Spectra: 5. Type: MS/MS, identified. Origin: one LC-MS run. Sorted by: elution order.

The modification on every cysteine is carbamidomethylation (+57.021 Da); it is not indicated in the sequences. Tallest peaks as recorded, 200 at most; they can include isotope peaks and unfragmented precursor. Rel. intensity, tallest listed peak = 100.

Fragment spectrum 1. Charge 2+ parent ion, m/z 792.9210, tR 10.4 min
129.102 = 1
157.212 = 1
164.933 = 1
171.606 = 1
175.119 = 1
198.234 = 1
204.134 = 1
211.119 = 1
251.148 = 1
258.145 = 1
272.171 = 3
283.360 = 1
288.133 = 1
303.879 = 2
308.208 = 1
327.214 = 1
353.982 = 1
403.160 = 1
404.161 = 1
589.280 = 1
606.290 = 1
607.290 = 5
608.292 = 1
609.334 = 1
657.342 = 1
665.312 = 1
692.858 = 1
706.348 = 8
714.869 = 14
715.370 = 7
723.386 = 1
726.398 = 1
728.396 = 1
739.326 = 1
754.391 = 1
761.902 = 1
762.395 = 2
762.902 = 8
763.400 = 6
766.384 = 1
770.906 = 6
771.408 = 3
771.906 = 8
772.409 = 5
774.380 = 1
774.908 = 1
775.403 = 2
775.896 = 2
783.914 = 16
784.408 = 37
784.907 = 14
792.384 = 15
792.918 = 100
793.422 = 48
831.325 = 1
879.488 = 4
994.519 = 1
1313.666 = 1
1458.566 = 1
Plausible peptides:
1) ARVYTDVNTHRPR (0.90)
Formula: C67H109N25O20
Precursor error: -0.4 ppm
Explained intensity: 69%
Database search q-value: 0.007
What each peak is: 175.119 is y1; 272.171 is y2; 879.488 is y7; 994.519 is y8; 327.214 is b3; 706.348 is b6; 1313.666 is b11; 657.342 is b11(2+); 211.119 is b2-NH3; 783.914 is parent-H2O(2+); 784.408 is parent-NH3(2+); 792.918 is parent(2+); 784.907 is parent-NH3(2+) M+1; 793.422 is parent(2+) M+1

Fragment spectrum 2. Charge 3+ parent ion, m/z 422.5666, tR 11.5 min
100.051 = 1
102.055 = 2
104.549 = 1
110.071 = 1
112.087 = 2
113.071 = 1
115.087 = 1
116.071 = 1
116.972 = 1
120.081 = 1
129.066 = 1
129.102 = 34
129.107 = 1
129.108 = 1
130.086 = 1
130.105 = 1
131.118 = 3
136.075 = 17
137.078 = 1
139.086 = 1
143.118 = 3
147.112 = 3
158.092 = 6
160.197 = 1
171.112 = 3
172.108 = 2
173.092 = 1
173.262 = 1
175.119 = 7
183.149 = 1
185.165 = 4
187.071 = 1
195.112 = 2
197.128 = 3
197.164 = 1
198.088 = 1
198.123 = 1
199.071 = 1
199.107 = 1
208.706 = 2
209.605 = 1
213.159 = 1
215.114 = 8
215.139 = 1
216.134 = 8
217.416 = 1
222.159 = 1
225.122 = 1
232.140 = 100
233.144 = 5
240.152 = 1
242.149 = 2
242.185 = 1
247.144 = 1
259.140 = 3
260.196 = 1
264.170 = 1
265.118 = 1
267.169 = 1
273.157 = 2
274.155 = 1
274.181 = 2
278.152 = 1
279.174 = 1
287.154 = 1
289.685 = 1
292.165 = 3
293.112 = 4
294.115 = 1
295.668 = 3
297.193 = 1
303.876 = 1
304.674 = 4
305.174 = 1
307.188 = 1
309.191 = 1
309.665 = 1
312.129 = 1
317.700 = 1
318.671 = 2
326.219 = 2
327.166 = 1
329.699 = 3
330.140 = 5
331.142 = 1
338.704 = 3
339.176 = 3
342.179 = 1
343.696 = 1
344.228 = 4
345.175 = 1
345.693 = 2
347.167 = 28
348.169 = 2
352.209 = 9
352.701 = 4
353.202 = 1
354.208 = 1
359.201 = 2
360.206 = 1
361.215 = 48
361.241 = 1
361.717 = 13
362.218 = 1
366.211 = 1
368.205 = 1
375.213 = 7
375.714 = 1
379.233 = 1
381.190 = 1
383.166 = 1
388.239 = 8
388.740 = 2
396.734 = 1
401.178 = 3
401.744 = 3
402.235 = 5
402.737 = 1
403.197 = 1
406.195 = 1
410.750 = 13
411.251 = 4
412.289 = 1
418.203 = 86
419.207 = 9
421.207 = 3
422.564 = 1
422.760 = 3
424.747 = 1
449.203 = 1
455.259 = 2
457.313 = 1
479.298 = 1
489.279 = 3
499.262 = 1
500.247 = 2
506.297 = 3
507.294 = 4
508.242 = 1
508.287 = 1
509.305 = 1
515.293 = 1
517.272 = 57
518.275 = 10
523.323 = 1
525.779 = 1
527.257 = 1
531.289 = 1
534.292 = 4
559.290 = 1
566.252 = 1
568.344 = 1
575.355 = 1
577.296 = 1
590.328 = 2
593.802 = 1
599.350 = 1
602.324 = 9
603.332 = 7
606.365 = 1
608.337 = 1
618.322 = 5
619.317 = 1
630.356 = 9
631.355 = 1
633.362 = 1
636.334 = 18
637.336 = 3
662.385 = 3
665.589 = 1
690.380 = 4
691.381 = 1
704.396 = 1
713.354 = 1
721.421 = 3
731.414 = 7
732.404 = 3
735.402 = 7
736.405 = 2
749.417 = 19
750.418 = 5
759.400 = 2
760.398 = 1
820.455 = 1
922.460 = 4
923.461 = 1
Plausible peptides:
1) SKKYEIVADGR (0.99)
Formula: C55H92N16O18
Precursor error: +0.3 ppm
Explained intensity: 63%
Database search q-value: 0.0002
What each peak is: 175.119 is y1; 232.140 is y2; 347.167 is y3; 418.203 is y4; 209.605 is y4(2+); 517.272 is y5; 259.140 is y5(2+); 630.356 is y6; 759.400 is y7; 922.460 is y8; 525.779 is y9(2+); 216.134 is b2; 344.228 is b3; 507.294 is b4; 636.334 is b5; 318.671 is b5(2+); 749.417 is b6; 375.213 is b6(2+); 424.747 is b7(2+); 158.092 is y1-NH3; 215.114 is y2-NH3; 330.140 is y3-NH3; 401.178 is y4-NH3; 499.262 is y5-H2O; 500.247 is y5-NH3; 198.123 is b2-H2O; 199.107 is b2-NH3; 326.219 is b3-H2O; 489.279 is b4-H2O; 618.322 is b5-H2O; 309.665 is b5-H2O(2+); 731.414 is b6-H2O; 366.211 is b6-H2O(2+); 479.298 is a4; 608.337 is a5; 721.421 is a6; 422.564 is parent(3+); 143.118 is VA-CO internal; 171.112 is VA internal; 185.165 is IV-CO internal; 187.071 is AD internal; 213.159 is IV internal; 264.170 is KY-CO internal; 265.118 is YE-CO internal; 292.165 is KY internal; 293.112 is YE internal; 403.197 is KYE-H2O internal; 406.195 is YEI internal; 421.207 is KYE internal; 534.292 is KYEI internal; 102.055 is imm E; 112.087 is imm R-NH3; 136.075 is imm Y; 137.078 is imm Y M+1; 233.144 is y2 M+1; 294.115 is YE internal M+1; 331.142 is y3-NH3 M+1; 348.169 is y3 M+1; 375.714 is b6(2+) M+1; 419.207 is y4 M+1; 518.275 is y5 M+1; 631.355 is y6 M+1; 637.336 is b5 M+1; 750.418 is b6 M+1; 760.398 is y7 M+1; 923.461 is y8 M+1

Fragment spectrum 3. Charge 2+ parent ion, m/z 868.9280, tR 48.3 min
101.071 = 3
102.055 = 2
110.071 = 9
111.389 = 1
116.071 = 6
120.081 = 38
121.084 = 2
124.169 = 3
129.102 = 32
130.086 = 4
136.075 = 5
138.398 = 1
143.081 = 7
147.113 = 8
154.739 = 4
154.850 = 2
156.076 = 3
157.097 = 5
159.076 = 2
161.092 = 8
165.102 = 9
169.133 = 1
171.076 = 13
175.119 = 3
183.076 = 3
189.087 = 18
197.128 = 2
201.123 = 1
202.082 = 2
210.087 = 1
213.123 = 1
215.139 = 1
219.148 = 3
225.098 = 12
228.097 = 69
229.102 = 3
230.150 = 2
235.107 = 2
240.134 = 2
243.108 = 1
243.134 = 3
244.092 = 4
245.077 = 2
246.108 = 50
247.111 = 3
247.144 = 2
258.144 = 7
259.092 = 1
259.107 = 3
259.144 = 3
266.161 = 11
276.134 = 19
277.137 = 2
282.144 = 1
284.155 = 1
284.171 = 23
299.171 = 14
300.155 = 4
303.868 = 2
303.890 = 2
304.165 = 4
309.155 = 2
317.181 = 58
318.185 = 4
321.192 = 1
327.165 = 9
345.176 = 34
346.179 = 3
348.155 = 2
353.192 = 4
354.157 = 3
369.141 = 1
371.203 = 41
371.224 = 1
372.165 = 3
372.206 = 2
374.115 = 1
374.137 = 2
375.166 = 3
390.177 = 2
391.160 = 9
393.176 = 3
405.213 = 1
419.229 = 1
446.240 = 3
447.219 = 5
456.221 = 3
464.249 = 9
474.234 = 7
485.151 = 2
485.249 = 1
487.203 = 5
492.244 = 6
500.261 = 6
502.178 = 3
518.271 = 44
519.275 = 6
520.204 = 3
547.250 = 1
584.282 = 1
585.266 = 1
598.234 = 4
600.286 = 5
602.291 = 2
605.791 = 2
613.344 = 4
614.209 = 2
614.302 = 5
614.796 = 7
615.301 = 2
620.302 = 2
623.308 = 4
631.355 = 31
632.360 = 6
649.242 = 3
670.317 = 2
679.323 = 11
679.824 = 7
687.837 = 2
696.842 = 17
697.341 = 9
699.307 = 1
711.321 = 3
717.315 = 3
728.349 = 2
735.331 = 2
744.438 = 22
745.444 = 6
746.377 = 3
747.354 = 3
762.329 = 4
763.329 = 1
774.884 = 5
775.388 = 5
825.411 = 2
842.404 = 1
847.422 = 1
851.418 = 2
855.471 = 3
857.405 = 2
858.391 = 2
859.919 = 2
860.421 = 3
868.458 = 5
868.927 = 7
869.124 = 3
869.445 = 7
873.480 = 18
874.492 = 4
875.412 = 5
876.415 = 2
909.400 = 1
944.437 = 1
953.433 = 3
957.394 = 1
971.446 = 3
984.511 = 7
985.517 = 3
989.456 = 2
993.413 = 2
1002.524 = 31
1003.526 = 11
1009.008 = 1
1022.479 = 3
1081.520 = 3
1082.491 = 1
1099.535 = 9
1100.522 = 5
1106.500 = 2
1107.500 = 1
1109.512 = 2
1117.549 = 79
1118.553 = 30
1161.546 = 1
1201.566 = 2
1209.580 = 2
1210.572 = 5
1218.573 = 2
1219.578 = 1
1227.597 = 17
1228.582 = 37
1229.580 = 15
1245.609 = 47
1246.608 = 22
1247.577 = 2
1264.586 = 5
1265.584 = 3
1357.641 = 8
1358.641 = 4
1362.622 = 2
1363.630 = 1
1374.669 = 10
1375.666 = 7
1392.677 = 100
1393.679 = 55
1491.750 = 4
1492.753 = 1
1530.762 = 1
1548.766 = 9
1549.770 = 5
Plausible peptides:
1) STGVFQDEELLFSHK (0.99)
Formula: C78H117N19O26
Precursor error: -0.2 ppm
Explained intensity: 83%
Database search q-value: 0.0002
What each peak is: 147.113 is y1; 284.171 is y2; 371.203 is y3; 518.271 is y4; 631.355 is y5; 744.438 is y6; 873.480 is y7; 1002.524 is y8; 1117.549 is y9; 1245.609 is y10; 623.308 is y10(2+); 1392.677 is y11; 696.842 is y11(2+); 1491.750 is y12; 746.377 is y12(2+); 1548.766 is y13; 774.884 is y13(2+); 825.411 is y14(2+); 189.087 is b2; 246.108 is b3; 345.176 is b4; 492.244 is b5; 620.302 is b6; 735.331 is b7; 993.413 is b9; 1106.500 is b10; 129.102 is y1-H2O; 130.086 is y1-NH3; 266.161 is y2-H2O; 353.192 is y3-H2O; 500.261 is y4-H2O; 613.344 is y5-H2O; 855.471 is y7-H2O; 984.511 is y8-H2O; 1099.535 is y9-H2O; 1100.522 is y9-NH3; 1227.597 is y10-H2O; 1228.582 is y10-NH3; 614.302 is y10-H2O(2+); 614.796 is y10-NH3(2+); 1374.669 is y11-H2O; 687.837 is y11-H2O(2+); 1530.762 is y13-H2O; 171.076 is b2-H2O; 228.097 is b3-H2O; 327.165 is b4-H2O; 474.234 is b5-H2O; 602.291 is b6-H2O; 717.315 is b7-H2O; 1201.566 is b11-H2O; 161.092 is a2; 317.181 is a4; 464.249 is a5; 859.919 is parent-H2O(2+); 868.927 is parent(2+); 157.097 is GV internal; 159.076 is TG internal; 215.139 is EL-CO internal; 219.148 is VF-CO internal; 225.098 is SH internal; 235.107 is FS internal; 240.134 is TGV-H2O internal; 243.134 is EL internal; 244.092 is QD internal; 245.077 is DE internal; 247.144 is VF internal; 258.144 is TGV internal; 259.092 is EE internal; 276.134 is FQ internal; 304.165 is GVF internal; 354.157 is FSH-H2O internal; 372.165 is FSH internal; 391.160 is FQD internal; 405.213 is TGVF internal; 485.249 is LFSH internal; 487.203 is DEEL internal; 502.178 is QDEE internal; 520.204 is FQDE internal; 101.071 is imm Q; 102.055 is imm E; 110.071 is imm H; 120.081 is imm F; 121.084 is imm F M+1; 229.102 is b3-H2O M+1; 247.111 is b3 M+1; 277.137 is FQ internal M+1; 318.185 is a4 M+1; 346.179 is b4 M+1; 372.206 is y3 M+1; 519.275 is y4 M+1; 615.301 is y10-NH3(2+) M+1; 632.360 is y5 M+1; 697.341 is y11(2+) M+1; 745.444 is y6 M+1; 775.388 is y13(2+) M+1; 860.421 is parent-H2O(2+) M+1; 985.517 is y8-H2O M+1; 1003.526 is y8 M+1; 1107.500 is b10 M+1; 1118.553 is y9 M+1; 1229.580 is y10-NH3 M+1; 1246.608 is y10 M+1; 1375.666 is y11-H2O M+1; 1393.679 is y11 M+1; 1492.753 is y12 M+1; 1549.770 is y13 M+1

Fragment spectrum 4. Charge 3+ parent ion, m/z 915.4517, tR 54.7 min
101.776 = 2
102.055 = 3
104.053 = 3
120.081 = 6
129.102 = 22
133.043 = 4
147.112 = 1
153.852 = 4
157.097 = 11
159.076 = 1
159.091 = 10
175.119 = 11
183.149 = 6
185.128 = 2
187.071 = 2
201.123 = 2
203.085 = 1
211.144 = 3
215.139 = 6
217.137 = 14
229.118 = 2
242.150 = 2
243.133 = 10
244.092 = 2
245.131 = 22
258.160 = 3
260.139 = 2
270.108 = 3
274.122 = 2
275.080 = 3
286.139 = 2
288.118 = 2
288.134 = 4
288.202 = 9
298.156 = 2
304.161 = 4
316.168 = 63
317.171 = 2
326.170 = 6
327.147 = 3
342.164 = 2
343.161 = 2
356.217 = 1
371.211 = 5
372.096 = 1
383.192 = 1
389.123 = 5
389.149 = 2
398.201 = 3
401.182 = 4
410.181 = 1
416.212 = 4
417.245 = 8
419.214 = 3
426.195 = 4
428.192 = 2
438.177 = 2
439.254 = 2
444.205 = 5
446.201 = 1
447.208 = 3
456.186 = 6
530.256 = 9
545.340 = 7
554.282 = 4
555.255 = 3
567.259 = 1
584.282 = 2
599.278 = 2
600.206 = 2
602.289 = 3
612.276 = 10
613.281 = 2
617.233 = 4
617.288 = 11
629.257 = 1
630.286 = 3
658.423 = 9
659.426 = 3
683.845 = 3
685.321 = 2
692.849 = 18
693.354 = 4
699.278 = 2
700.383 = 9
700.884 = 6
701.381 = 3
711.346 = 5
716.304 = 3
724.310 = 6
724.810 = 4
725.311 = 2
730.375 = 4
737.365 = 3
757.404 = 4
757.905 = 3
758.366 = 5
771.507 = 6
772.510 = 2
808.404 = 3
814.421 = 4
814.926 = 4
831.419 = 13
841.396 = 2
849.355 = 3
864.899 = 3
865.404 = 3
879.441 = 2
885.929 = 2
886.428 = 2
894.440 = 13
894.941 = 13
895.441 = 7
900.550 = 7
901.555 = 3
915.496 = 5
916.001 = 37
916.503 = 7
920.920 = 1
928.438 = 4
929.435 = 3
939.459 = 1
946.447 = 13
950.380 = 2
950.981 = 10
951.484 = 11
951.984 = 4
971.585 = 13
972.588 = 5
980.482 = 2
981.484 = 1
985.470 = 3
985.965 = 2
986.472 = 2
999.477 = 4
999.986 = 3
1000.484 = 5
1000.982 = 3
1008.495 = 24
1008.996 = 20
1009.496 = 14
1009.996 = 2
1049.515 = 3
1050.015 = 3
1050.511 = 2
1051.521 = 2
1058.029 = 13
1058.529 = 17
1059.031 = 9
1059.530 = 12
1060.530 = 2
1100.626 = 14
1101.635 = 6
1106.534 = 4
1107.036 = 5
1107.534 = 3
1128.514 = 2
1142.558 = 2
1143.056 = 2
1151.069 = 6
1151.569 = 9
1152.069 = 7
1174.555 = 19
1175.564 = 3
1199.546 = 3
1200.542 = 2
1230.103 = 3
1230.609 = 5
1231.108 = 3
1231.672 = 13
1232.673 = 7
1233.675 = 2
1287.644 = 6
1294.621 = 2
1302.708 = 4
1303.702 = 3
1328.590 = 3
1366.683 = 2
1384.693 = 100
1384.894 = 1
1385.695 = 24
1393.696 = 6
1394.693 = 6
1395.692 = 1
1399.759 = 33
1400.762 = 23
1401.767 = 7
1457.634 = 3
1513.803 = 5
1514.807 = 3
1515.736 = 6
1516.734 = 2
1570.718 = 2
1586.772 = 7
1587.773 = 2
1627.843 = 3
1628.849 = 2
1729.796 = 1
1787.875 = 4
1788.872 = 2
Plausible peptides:
1) GVEGTWVDICNNPAMEAEILKEIR (0.99)
Formula: C118H190N32O39S2
Precursor error: +0.8 ppm
Explained intensity: 46%
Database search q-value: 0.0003
What each peak is: 175.119 is y1; 288.202 is y2; 417.245 is y3; 545.340 is y4; 658.423 is y5; 771.507 is y6; 900.550 is y7; 971.585 is y8; 1100.626 is y9; 1231.672 is y10; 1302.708 is y11; 1399.759 is y12; 700.383 is y12(2+); 1513.803 is y13; 757.404 is y13(2+); 1627.843 is y14; 814.421 is y14(2+); 1787.875 is y15; 894.440 is y15(2+); 950.981 is y16(2+); 1008.495 is y17(2+); 1058.029 is y18(2+); 1151.069 is y19(2+); 1230.103 is y21(2+); 1294.621 is y22(2+); 157.097 is b2; 286.139 is b3; 343.161 is b4; 444.205 is b5; 630.286 is b6; 885.929 is y15-NH3(2+); 1049.515 is y18-NH3(2+); 1142.558 is y19-NH3(2+); 426.195 is b5-H2O; 612.276 is b6-H2O; 711.346 is b7-H2O; 939.459 is b9-H2O; 129.102 is a2; 416.212 is a5; 602.289 is a6; 270.108 is EGT-H2O internal; 288.118 is EGT internal; 356.217 is EIL internal; 389.123 is CNN internal; 389.149 is DIC internal; 401.182 is WVD internal; 629.257 is PAMEAE internal; 102.055 is imm E; 104.053 is imm M; 133.043 is imm C(cam); 159.091 is imm W; 613.281 is b6-H2O M+1; 659.426 is y5 M+1; 700.884 is y12(2+) M+1; 701.381 is y12(2+) M+2; 757.905 is y13(2+) M+1; 772.510 is y6 M+1; 814.926 is y14(2+) M+1; 886.428 is y15-NH3(2+) M+1; 894.941 is y15(2+) M+1; 895.441 is y15(2+) M+2; 901.555 is y7 M+1; 951.484 is y16(2+) M+1; 951.984 is y16(2+) M+2; 972.588 is y8 M+1; 1008.996 is y17(2+) M+1; 1009.496 is y17(2+) M+2; 1009.996 is y17(2+) M+3; 1050.015 is y18-NH3(2+) M+1; 1050.511 is y18-NH3(2+) M+2; 1058.529 is y18(2+) M+1; 1059.031 is y18(2+) M+2; 1101.635 is y9 M+1; 1143.056 is y19-NH3(2+) M+1; 1151.569 is y19(2+) M+1; 1152.069 is y19(2+) M+2; 1230.609 is y21(2+) M+1; 1231.108 is y21(2+) M+2; 1232.673 is y10 M+1; 1233.675 is y10 M+2; 1303.702 is y11 M+1; 1400.762 is y12 M+1; 1401.767 is y12 M+2; 1514.807 is y13 M+1; 1628.849 is y14 M+1; 1788.872 is y15 M+1
Probably co-isolated: MLAMPIDLDTLSPEER (2+), giving 245.131 is b2; 304.161 is y2; 316.168 is b3; 447.208 is b4; 530.256 is y4; 617.288 is y5; 730.375 is y6; 831.419 is y7; 946.447 is y8; 1000.484 is b9; 1059.530 is y9; 1174.555 is y10; 1287.644 is y11; 1384.693 is y12; 1515.736 is y13; 1586.772 is y14

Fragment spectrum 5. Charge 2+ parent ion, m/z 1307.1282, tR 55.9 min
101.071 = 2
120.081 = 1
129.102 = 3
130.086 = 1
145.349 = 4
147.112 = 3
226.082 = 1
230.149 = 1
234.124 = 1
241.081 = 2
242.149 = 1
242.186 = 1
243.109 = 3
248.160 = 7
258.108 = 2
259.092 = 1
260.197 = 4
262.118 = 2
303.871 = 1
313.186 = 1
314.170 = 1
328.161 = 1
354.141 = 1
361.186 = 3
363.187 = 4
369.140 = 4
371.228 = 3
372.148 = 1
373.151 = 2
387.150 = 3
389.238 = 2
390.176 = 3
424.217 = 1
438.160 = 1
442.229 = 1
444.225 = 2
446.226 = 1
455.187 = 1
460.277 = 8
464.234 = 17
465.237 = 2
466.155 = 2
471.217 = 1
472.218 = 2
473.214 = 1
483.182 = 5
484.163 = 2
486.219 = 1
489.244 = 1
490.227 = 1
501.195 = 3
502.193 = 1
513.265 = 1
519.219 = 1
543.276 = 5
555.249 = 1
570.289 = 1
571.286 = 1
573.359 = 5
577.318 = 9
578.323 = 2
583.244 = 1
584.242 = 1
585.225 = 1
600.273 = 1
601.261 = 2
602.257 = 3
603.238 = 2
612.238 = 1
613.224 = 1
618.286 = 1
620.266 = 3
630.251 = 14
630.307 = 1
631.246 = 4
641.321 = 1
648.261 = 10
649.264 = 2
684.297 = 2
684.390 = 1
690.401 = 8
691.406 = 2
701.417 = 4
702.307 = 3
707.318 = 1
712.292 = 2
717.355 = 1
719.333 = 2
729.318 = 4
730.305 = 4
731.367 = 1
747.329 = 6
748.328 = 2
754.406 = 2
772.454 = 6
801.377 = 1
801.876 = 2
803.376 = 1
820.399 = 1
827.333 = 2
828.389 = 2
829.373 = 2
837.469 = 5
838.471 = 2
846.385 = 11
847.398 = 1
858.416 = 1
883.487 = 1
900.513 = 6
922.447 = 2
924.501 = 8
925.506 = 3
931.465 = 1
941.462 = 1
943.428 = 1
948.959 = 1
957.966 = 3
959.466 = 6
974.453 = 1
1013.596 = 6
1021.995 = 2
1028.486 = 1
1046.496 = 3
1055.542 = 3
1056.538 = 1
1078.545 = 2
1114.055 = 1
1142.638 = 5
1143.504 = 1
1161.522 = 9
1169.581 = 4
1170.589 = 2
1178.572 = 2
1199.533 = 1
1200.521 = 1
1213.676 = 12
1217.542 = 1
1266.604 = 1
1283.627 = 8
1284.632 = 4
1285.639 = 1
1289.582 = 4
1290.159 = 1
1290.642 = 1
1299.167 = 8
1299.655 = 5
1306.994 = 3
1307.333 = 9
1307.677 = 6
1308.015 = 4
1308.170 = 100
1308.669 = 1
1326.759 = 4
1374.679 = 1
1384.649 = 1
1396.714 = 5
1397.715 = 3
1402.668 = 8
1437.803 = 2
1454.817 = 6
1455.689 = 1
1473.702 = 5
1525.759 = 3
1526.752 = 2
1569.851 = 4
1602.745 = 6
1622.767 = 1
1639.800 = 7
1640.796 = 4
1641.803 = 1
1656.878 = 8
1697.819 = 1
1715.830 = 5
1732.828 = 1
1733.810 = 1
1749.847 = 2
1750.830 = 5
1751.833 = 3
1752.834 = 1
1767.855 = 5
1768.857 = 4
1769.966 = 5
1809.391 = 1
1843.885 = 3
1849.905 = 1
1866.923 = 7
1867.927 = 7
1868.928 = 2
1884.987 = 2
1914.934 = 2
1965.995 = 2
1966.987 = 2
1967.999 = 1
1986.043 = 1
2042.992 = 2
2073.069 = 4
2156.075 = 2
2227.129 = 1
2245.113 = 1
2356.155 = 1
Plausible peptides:
1) EEQNFVVQNEINNMSFLITDTK (0.99)
Formula: C113H177N29O40S
Precursor error: -0.4 ppm
Explained intensity: 40%
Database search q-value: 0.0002
What each peak is: 147.112 is y1; 248.160 is y2; 363.187 is y3; 464.234 is y4; 577.318 is y5; 690.401 is y6; 837.469 is y7; 924.501 is y8; 1055.542 is y9; 1169.581 is y10; 1283.627 is y11; 1396.714 is y12; 1525.759 is y13; 1639.800 is y14; 820.399 is y14(2+); 1767.855 is y15; 1866.923 is y16; 1965.995 is y17; 1114.055 is y19(2+); 259.092 is b2; 387.150 is b3; 501.195 is b4; 648.261 is b5; 747.329 is b6; 974.453 is b8; 1217.542 is b10; 129.102 is y1-H2O; 130.086 is y1-NH3; 230.149 is y2-H2O; 446.226 is y4-H2O; 1266.604 is y11-NH3; 1622.767 is y14-NH3; 1749.847 is y15-H2O; 1750.830 is y15-NH3; 1849.905 is y16-NH3; 241.081 is b2-H2O; 369.140 is b3-H2O; 483.182 is b4-H2O; 484.163 is b4-NH3; 630.251 is b5-H2O; 729.318 is b6-H2O; 730.305 is b6-NH3; 828.389 is b7-H2O; 829.373 is b7-NH3; 1199.533 is b10-H2O; 1200.521 is b10-NH3; 620.266 is a5; 719.333 is a6; 234.124 is NF-CO internal; 243.109 is QN internal; 258.108 is EQ internal; 262.118 is NF internal; 354.141 is EQN-H2O internal; 361.186 is NFV internal; 372.148 is EQN internal; 390.176 is QNF internal; 471.217 is VQNE internal; 473.214 is INNM internal; 489.244 is QNFV internal; 519.219 is EQNF internal; 101.071 is imm Q; 120.081 is imm F; 465.237 is y4 M+1; 578.323 is y5 M+1; 649.264 is b5 M+1; 691.406 is y6 M+1; 748.328 is b6 M+1; 838.471 is y7 M+1; 925.506 is y8 M+1; 1056.538 is y9 M+1; 1170.589 is y10 M+1; 1284.632 is y11 M+1; 1285.639 is y11 M+2; 1397.715 is y12 M+1; 1526.752 is y13 M+1; 1640.796 is y14 M+1; 1641.803 is y14 M+2; 1751.833 is y15-NH3 M+1; 1752.834 is y15-NH3 M+2; 1768.857 is y15 M+1; 1867.927 is y16 M+1; 1868.928 is y16 M+2; 1966.987 is y17 M+1; 1967.999 is y17 M+2

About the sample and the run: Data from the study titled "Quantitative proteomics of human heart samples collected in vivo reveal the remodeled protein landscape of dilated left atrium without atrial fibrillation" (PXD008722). Source organism: Homo sapiens. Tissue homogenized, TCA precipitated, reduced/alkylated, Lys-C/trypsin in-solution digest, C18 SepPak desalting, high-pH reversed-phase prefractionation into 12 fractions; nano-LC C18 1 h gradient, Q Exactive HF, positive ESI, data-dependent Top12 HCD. Sample conditions: material: right atrium biopsy; clinical group: mitral valve regurgitation; fraction: 8. Digestion of the proteins employed trypsin. For these spectra the fragmentation method was HCD.